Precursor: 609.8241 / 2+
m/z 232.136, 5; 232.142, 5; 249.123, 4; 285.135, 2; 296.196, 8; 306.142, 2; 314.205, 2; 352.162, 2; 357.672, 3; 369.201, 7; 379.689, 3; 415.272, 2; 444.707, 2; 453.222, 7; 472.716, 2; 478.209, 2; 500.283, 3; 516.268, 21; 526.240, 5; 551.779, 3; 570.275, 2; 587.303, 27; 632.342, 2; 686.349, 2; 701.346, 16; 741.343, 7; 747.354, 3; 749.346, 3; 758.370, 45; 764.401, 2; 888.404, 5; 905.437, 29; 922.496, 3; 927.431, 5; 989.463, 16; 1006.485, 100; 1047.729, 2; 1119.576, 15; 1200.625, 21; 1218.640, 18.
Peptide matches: {"VLTFGNAFHGR": "99%"}
Mods: none | Formula: C56H83N17O14 | Mass error: +2.5 ppm | Explained intensity: 85% | Bond coverage: 9 of 10 | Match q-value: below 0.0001 | Protein match: Acetylornithine aminotransferase 1 (argD1, Q9AAL3) | Protein's organism: Caulobacter vibrioides | Neutral mass: 1217.634 Da | Order taken from the database: G10-R11
Annotated peaks: y2 +GR 232.14; y3 +H 369.20; y4 +F 516.27; y5 +A 587.30; y6 +N 701.35; y7 +G 758.37; y7++ 379.69; y8 +F 905.44; y8++ 453.22; y9 +T 1006.49; y10 +L 1119.58; b3 +VLT 314.21; b6 +FGN 632.34; y5-NH3 570.28; y7-NH3 741.34; y8-NH3 888.40; y8-NH3++ 444.71; y9-NH3 989.46; y10-NH3++ 551.78; b3-H2O 296.20; b5-H2O 500.28; b7-NH3 686.35; parent 1218.64; internal TF 249.12; internal FH 285.14

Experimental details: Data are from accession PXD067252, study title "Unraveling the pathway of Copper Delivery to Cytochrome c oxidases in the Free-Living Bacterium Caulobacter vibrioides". This one is from Caulobacter vibrioides NA1000. Conditions of this sample: strain: NA1000; material: whole cells. The digesting enzyme was trypsin. The data come from timsTOF Pro.